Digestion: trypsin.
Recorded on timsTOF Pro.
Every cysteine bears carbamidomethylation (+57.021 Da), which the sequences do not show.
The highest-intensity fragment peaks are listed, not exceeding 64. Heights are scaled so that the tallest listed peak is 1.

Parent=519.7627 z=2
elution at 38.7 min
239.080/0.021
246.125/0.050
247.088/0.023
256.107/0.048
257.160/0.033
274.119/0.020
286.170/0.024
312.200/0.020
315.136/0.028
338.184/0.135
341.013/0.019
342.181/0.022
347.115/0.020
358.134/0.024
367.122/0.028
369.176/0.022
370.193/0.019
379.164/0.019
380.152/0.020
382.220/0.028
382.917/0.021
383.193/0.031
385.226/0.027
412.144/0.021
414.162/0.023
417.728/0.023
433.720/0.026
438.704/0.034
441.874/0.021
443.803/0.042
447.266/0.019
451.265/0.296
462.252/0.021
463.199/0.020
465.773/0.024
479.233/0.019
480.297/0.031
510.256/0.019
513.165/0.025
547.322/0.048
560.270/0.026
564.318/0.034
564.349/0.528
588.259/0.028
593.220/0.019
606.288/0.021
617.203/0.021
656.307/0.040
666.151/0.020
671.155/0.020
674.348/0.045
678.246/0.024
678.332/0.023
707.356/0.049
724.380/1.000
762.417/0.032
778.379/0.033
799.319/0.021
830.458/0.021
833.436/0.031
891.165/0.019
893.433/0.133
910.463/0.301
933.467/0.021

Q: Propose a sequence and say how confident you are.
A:
#1 GAWCLIYR | 0.99

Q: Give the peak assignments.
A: {"y2 +YR": 338.18, "y3 +I": 451.27, "y4 +L": 564.35, "y5 +C": 724.38, "y6 +W": 910.46, "b5": 588.26, "y4-NH3": 547.32, "y5-NH3": 707.36, "y6-NH3": 893.43, "CL-CO internal": 246.13, "CL internal": 274.12, "WC internal": 347.12}

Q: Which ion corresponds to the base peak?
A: mz=724.380; ion=y5; description=the last 5 residues (CLIYR), charge 1+

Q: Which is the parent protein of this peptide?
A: Uncharacterized protein (CCNA_02091, A0A0H3C8X9), residues 76 to 83.

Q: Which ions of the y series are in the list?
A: y2, y3, y4, y5 and y6.